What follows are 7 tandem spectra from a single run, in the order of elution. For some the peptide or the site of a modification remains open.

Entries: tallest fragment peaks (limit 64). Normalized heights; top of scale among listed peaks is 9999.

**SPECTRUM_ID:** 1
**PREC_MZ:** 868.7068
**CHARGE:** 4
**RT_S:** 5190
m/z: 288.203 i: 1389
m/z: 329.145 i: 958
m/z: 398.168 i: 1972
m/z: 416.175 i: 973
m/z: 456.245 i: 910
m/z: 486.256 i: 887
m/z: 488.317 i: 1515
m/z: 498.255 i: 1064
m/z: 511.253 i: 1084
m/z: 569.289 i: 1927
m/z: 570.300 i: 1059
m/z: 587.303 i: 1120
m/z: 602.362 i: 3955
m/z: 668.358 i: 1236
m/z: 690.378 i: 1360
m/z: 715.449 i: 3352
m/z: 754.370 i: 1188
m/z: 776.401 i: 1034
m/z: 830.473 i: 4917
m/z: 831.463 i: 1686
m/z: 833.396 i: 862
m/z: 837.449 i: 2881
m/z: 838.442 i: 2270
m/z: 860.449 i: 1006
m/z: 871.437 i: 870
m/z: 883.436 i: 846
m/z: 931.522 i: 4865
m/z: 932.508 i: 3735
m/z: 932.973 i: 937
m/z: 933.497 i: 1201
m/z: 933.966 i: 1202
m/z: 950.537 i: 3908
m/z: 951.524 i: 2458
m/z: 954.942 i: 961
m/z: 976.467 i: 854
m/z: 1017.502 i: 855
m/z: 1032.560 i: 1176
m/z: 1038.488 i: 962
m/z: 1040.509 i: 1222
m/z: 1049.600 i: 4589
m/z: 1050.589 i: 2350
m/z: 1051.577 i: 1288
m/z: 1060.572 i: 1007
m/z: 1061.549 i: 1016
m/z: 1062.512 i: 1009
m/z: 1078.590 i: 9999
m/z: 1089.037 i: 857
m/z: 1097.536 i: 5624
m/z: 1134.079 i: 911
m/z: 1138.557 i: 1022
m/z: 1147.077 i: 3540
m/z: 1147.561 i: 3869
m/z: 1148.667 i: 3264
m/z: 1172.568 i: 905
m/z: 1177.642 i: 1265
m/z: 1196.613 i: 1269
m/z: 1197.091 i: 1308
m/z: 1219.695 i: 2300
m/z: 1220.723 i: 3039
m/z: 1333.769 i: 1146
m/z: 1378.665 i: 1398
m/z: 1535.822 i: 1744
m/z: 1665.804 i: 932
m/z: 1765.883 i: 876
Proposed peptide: DNVSISVEEGKENILHVSENVVFTDINSILR selected as M+2 0.75; or DNVSISVEEGKEN(+0.98)ILHVSENVVFTDINSILR selected as M+1 0.10
Neutral mass: 3470.798 Da (M+2 peak)
Assignments, assuming the first:
m/z 288.203: y2
m/z 488.317: y4
m/z 602.362: y5
m/z 715.449: y6
m/z 830.473: y7
m/z 931.522: y8
m/z 1078.590: y9
m/z 1177.642: y10
m/z 690.378: y18 3+
m/z 329.145: b3
m/z 416.175: b4
m/z 1040.509: b19 2+
m/z 1097.536: b20 2+
m/z 1147.077: b21 2+
m/z 1196.613: b22 2+
m/z 1061.549: b29 3+
m/z 1060.572: y9-H2O
m/z 398.168: b4-H2O
m/z 511.253: b5-H2O
m/z 1089.037: b20-NH3 2+
m/z 1138.557: b21-NH3 2+

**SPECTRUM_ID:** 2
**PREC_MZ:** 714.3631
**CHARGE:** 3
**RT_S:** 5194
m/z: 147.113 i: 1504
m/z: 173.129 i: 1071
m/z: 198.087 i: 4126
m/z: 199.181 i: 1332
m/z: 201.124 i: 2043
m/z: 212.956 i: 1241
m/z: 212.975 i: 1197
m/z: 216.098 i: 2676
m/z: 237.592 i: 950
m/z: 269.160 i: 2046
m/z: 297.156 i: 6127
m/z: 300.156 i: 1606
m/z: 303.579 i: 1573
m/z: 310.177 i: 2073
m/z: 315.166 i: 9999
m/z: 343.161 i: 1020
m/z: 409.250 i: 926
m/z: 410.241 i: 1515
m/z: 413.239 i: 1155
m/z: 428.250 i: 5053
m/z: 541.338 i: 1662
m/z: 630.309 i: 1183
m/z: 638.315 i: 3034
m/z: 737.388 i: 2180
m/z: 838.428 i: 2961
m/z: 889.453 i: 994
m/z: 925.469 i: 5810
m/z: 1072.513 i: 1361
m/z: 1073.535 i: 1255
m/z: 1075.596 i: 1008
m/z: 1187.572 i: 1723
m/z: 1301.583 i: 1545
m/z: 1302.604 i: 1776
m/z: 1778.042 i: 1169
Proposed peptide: (+43.01)-ATVLLADINDFSTVNDVYK 0.90
Modified residues: carbamylation on the N-terminus | Mass error: -0.6 ppm | Neutral mass: 2140.067 Da | Order not shown by the fragments: A1-T2, A6-I8, N15-D16
Assignments:
m/z 147.113: y1
m/z 310.177: y2
m/z 409.250: y3
m/z 638.315: y5
m/z 737.388: y6
m/z 838.428: y7
m/z 925.469: y8
m/z 1072.513: y9
m/z 1187.572: y10
m/z 1301.583: y11
m/z 216.098: b2
m/z 315.166: b3
m/z 428.250: b4
m/z 541.338: b5
m/z 198.087: b2-H2O
m/z 297.156: b3-H2O
m/z 410.241: b4-H2O
m/z 173.129: internal-TV-CO
m/z 201.124: internal-TV
m/z 300.156: internal-LAD
m/z 343.161: internal-DIN
m/z 413.239: internal-LLAD

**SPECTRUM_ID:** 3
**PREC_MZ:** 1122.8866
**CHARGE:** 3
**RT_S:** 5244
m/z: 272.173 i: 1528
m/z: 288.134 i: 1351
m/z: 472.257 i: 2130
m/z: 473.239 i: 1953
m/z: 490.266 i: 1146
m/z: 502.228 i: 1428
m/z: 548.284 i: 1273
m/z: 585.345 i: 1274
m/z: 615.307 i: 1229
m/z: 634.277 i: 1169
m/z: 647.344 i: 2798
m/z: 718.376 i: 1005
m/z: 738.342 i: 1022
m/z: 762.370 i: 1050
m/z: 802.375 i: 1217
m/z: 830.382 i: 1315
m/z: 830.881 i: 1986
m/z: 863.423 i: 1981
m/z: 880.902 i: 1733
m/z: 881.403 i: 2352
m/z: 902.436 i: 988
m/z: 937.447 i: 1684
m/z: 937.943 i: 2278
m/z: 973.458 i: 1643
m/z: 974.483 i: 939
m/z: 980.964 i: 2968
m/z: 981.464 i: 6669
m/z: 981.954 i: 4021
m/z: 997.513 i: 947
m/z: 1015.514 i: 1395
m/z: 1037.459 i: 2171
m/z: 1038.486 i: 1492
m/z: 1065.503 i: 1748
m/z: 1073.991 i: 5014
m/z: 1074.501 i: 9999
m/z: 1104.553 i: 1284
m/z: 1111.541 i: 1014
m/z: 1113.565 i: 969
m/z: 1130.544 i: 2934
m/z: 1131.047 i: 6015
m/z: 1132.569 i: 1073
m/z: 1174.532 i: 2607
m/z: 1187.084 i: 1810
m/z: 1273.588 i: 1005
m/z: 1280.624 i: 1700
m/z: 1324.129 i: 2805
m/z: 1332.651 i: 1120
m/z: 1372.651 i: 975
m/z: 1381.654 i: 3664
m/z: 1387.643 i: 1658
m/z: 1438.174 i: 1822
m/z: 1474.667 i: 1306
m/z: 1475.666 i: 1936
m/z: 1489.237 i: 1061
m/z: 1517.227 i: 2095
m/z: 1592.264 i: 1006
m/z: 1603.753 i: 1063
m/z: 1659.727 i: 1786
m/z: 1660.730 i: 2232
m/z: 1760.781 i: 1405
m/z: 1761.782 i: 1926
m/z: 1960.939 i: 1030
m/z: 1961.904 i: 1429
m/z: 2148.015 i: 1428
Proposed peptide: ALFGTIDSWLIWSLTGGASGGVHC(+71.04)TDVTNASR selected as M+3 0.99
Modified residues: propionamide on C24 | Neutral mass: 3365.638 Da (M+3 peak) | Order not shown by the fragments: A1-T5, I6-D7, S8-W9, G16-A18, T28-R32
Assignments:
m/z 548.284: y5
m/z 647.344: y6
m/z 762.370: y7
m/z 863.423: y8
m/z 1037.459: y9
m/z 1174.532: y10
m/z 1273.588: y11
m/z 1387.643: y13
m/z 1474.667: y14
m/z 1659.727: y17
m/z 830.382: y17 2+
m/z 1760.781: y18
m/z 880.902: y18 2+
m/z 937.447: y19 2+
m/z 1960.939: y20
m/z 980.964: y20 2+
m/z 1073.991: y21 2+
m/z 1130.544: y22 2+
m/z 1187.084: y23 2+
m/z 490.266: b5
m/z 718.376: b7
m/z 1104.553: b10
m/z 1065.503: y21-NH3 2+
m/z 1372.651: y26-NH3 2+
m/z 472.257: b5-H2O
m/z 585.345: b6-H2O
m/z 502.228: internal-IDSW
m/z 830.881: y17 2+ 13C
m/z 881.403: y18 2+ 13C
m/z 937.943: y19 2+ 13C
m/z 981.464: y20 2+ 13C
m/z 1074.501: y21 2+ 13C
m/z 1131.047: y22 2+ 13C
m/z 1475.666: y14 13C
m/z 1660.730: y17 13C
m/z 1761.782: y18 13C

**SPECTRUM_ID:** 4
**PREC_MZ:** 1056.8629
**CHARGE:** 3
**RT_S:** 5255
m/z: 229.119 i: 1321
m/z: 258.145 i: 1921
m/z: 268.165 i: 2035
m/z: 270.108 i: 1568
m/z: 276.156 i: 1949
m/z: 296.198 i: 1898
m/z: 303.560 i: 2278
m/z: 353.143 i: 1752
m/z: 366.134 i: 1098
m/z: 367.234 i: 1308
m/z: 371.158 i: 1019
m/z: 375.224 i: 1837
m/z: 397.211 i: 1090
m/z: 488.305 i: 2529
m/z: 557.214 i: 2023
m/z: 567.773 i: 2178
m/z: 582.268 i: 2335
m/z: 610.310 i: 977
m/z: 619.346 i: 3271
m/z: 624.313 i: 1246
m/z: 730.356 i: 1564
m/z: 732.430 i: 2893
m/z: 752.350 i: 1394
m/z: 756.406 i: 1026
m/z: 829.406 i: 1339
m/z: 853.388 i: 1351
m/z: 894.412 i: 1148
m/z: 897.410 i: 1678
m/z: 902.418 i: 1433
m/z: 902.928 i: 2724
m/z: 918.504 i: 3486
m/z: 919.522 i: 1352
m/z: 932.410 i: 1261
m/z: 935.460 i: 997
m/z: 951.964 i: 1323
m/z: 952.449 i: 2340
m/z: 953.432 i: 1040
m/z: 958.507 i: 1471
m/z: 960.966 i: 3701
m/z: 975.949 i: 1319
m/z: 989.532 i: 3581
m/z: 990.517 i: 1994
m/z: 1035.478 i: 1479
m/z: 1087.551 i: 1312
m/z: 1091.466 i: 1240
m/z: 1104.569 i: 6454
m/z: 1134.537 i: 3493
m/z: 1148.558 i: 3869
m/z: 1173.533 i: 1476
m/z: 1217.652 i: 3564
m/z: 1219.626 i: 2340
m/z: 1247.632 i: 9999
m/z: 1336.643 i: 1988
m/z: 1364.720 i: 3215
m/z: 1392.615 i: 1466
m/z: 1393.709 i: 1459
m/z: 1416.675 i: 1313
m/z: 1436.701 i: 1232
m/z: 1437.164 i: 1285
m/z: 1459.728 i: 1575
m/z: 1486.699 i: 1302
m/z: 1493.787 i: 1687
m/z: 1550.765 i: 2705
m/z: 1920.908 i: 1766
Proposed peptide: VPVAEGLEHSDLPDGTGEFLDAWLMLVEK selected as M+1 0.99
Modified residues: none | Neutral mass: 3167.567 Da (M+1 peak) | Order not shown by the fragments: V1-V3, G6-D11, P13-D14, G15-T16, E28-K29
Assignments:
m/z 276.156: y2
m/z 375.224: y3
m/z 488.305: y4
m/z 619.346: y5
m/z 732.430: y6
m/z 918.504: y7
m/z 989.532: y8
m/z 1104.569: y9
m/z 1217.652: y10
m/z 1364.720: y11
m/z 1493.787: y12
m/z 1550.765: y13
m/z 1920.908: y17
m/z 960.966: y17 2+
m/z 1336.643: y24 2+
m/z 1436.701: y26 2+
m/z 296.198: b3
m/z 367.234: b4
m/z 1134.537: b11
m/z 567.773: b11 2+
m/z 1247.632: b12
m/z 624.313: b12 2+
m/z 1459.728: b14
m/z 730.356: b14 2+
m/z 902.418: b18 2+
m/z 975.949: b19 2+
m/z 258.145: y2-H2O
m/z 1087.551: y9-NH3
m/z 951.964: y17-H2O 2+
m/z 952.449: y17-NH3 2+
m/z 1219.626: a12
m/z 229.119: internal-DL
m/z 268.165: internal-PVA
m/z 270.108: internal-PDG
m/z 557.214: internal-PDGTGE

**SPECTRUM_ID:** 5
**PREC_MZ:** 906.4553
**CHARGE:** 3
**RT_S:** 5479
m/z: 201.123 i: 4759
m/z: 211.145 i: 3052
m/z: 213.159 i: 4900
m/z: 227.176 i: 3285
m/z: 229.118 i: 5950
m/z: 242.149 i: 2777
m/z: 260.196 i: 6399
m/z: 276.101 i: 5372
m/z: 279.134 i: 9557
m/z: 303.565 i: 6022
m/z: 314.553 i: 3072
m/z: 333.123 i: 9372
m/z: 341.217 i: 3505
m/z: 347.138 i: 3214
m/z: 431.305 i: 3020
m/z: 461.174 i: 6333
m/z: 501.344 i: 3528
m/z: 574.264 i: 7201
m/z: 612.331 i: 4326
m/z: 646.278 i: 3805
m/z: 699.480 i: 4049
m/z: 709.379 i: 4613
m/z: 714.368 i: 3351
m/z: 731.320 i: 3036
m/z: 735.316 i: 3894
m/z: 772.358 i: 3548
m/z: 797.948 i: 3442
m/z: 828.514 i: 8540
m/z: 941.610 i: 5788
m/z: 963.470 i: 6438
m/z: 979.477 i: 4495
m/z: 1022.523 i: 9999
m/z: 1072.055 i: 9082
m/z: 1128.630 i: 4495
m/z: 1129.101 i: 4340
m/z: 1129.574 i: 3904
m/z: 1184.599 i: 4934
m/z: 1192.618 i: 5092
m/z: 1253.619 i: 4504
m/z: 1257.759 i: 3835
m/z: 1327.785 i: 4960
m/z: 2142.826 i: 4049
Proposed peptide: NAM(+15.99)QIVGFMDHEAESVLEVVAAVLK selected as M+1 0.90
Modified residues: oxidation on M3 | Neutral mass: 2716.344 Da (M+1 peak) | Order not shown by the fragments: N1-M3, G7-E12, A13-V16, A21-V23, L24-K25
Assignments:
m/z 260.196: y2
m/z 501.344: y5
m/z 699.480: y7
m/z 828.514: y8
m/z 941.610: y9
m/z 1327.785: y13
m/z 1022.523: y19 2+
m/z 1072.055: y20 2+
m/z 1192.618: y22 2+
m/z 333.123: b3
m/z 461.174: b4
m/z 574.264: b5
m/z 242.149: internal-VAA
m/z 341.217: internal-QIV
m/z 347.138: internal-AM(+15.99)Q

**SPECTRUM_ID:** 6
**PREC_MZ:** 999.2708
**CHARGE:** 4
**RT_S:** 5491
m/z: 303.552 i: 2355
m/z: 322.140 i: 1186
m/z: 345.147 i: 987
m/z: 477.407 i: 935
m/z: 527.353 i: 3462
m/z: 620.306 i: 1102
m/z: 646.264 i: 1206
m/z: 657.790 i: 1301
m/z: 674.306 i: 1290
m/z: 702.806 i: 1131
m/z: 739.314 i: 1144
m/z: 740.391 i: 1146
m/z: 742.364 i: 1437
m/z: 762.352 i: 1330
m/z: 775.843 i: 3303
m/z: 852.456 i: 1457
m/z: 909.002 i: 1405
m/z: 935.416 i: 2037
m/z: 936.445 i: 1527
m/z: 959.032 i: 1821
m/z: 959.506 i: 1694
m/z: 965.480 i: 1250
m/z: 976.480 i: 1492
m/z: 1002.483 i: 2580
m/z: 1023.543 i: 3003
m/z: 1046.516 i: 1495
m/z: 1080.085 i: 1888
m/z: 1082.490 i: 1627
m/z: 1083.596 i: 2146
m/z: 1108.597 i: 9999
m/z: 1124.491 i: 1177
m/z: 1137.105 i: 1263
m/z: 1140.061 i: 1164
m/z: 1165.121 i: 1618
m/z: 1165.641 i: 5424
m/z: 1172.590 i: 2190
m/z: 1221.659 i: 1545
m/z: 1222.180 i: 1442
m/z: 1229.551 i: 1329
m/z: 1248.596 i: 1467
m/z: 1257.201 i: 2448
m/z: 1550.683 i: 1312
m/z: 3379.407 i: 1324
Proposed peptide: GSDVEHNPVFFSYAILGLETIMLFIDGDRIDAPIVK selected as M+2 0.90
Modified residues: none | Neutral mass: 3993.054 Da (M+2 peak) | Order not shown by the fragments: G1-V9, S12-Y13, T20-D31, A32-K36
Assignments:
m/z 527.353: y5
m/z 959.032: y17 2+
m/z 1023.543: y18 2+
m/z 1080.085: y19 2+
m/z 1108.597: y20 2+
m/z 1257.201: y23 2+
m/z 935.416: b9
m/z 1082.490: b10
m/z 1229.551: b11
m/z 1550.683: b14
m/z 775.843: b14 2+
m/z 322.140: internal-SYA

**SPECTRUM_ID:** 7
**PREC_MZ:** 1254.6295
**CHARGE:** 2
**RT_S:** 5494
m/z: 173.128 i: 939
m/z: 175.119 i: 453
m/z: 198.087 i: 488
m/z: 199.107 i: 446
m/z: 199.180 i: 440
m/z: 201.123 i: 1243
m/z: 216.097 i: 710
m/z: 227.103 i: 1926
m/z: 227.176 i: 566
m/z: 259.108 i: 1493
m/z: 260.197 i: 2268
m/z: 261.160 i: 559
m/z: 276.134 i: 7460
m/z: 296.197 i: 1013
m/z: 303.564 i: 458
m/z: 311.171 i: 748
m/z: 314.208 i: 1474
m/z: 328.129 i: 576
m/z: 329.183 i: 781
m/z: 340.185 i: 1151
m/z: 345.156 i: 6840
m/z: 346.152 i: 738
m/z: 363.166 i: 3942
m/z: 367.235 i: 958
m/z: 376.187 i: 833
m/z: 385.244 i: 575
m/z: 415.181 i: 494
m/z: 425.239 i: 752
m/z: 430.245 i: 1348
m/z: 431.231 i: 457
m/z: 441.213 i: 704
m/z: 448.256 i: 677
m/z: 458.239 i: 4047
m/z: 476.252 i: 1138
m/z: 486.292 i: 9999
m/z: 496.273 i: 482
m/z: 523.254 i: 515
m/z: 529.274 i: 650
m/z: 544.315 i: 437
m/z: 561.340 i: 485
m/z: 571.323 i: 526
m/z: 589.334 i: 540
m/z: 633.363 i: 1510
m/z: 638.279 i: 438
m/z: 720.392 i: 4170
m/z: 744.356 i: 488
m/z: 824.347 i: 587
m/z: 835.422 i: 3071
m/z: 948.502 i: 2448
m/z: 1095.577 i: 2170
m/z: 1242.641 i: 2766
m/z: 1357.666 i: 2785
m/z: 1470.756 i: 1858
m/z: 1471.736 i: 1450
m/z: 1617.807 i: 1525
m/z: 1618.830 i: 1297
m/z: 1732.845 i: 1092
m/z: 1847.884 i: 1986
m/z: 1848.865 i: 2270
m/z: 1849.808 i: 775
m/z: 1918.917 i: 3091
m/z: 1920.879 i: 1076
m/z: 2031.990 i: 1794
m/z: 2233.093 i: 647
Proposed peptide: FQSILADDFLDFFLDSFPELK selected as M+1 0.99
Modified residues: none | Neutral mass: 2507.244 Da (M+1 peak) | Order not shown by the fragments: F1-Q2, P18-E19, L20-K21
Assignments:
m/z 260.197: y2
m/z 486.292: y4
m/z 633.363: y5
m/z 720.392: y6
m/z 835.422: y7
m/z 948.502: y8
m/z 1095.577: y9
m/z 1242.641: y10
m/z 1357.666: y11
m/z 1470.756: y12
m/z 1617.807: y13
m/z 1732.845: y14
m/z 1847.884: y15
m/z 1918.917: y16
m/z 2031.990: y17
m/z 276.134: b2
m/z 363.166: b3
m/z 476.252: b4
m/z 589.334: b5
m/z 259.108: b2-NH3
m/z 345.156: b3-H2O
m/z 458.239: b4-H2O
m/z 571.323: b5-H2O
m/z 448.256: a4
m/z 561.340: a5
m/z 173.128: internal-SI-CO
m/z 198.087: internal-QS-H2O
m/z 199.107: internal-PE-CO
m/z 199.180: internal-IL-CO
m/z 201.123: internal-SI
m/z 216.097: internal-QS
m/z 227.103: internal-PE
m/z 227.176: internal-IL
m/z 261.160: internal-FL
m/z 296.197: internal-SIL-H2O
m/z 311.171: internal-QSI-H2O
m/z 314.208: internal-SIL
m/z 329.183: internal-QSI
m/z 340.185: internal-PEL
m/z 376.187: internal-DFL
m/z 385.244: internal-SILA
m/z 415.181: internal-LADD
m/z 523.254: internal-FLDF

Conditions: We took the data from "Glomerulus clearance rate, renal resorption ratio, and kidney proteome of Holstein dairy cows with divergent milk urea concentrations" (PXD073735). In terms of species, the sample is from Bos taurus. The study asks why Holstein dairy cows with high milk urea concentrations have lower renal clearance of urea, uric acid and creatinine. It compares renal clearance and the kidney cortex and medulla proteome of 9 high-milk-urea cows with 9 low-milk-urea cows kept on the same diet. Experimental condition: strain: German Holstein; material: kidney cortex and medulla; medium: total mixed ration, 15% crude protein. Peptides were generated by digestion with trypsin. What were the spectra measured on? Q Exactive HF.